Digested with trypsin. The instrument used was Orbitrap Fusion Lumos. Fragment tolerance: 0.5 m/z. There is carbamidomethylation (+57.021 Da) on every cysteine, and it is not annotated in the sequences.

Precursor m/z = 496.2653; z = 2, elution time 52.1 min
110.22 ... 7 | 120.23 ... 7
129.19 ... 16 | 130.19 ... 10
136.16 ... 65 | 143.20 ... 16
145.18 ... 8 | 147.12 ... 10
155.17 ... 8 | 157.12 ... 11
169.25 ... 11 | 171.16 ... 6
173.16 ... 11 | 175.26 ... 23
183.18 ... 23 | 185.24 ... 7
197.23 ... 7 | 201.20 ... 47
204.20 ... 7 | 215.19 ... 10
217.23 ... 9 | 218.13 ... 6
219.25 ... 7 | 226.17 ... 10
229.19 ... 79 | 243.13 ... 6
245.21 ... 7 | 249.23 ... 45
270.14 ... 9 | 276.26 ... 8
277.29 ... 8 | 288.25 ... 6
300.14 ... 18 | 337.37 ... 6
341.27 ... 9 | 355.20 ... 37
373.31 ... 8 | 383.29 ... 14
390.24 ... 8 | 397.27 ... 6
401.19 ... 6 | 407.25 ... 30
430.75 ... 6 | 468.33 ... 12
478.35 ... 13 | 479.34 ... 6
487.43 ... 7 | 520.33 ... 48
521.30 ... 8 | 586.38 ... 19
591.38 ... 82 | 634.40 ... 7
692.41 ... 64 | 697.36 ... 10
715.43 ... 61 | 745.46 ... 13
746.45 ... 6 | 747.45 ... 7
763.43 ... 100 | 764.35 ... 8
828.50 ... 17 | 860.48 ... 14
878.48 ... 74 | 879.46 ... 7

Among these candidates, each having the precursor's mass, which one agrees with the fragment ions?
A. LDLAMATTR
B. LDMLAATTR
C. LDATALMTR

C - LDATALMTR. b and y ions with a match: 5 for A, 5 for B and 11 for C.

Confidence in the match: secure, 99%
Peak assignments:
157.12	y1-H2O
175.26	y1
201.20	a2
229.19	b2
276.26	y2
300.14	b3
383.29	b4-H2O
390.24	y3-NH3
401.19	b4
407.25	y3
430.75	y8-H2O^2
487.43	prec-H2O^2
520.33	y4
521.30	y4 isotope
591.38	y5
692.41	y6
745.46	y7-H2O
763.43	y7
764.35	y7 isotope
860.48	y8-H2O
878.48	y8
879.46	y8 isotope